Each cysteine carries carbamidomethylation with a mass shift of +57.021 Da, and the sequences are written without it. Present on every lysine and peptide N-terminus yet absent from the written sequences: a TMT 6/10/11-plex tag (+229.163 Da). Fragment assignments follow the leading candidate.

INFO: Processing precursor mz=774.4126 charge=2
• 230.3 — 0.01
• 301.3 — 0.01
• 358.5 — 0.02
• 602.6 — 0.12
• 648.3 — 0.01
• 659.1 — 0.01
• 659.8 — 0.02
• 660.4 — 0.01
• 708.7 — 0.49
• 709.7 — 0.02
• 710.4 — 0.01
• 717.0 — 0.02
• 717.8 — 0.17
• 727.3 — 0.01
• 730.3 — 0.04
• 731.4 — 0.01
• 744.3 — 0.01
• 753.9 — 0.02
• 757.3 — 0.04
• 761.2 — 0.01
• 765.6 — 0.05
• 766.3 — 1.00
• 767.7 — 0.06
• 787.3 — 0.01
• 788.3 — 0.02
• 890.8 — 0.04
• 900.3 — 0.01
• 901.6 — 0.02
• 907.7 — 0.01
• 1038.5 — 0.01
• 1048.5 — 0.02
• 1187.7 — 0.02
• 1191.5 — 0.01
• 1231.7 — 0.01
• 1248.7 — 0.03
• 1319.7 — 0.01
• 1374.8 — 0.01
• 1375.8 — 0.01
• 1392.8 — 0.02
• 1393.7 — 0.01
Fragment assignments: b4 (602.6); b11(2+) (708.7); precursor-H2O(2+) (765.6)
Best match: AGPFGQIFRPDN [99%]
Elemental formula: C68[13C]4H107N18[15N]O19; Explained intensity: 27%; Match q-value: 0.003; Neutral mass: 1546.811 Da; Cleavage: one end was not made by the enzyme; Residues the ladder does not order: A1-F4, G5-D11

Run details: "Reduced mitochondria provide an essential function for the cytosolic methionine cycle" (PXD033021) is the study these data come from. The sample is from Paratrimastix pyriformis. Conditions of this sample: material: cells; tmt channels: differential centrifugation subcellular fractions (LOPIT). The protease here was trypsin. MS2 spectra: CID, acquired on Orbitrap Fusion. The fragment scans are low resolution (about ±0.5 m/z).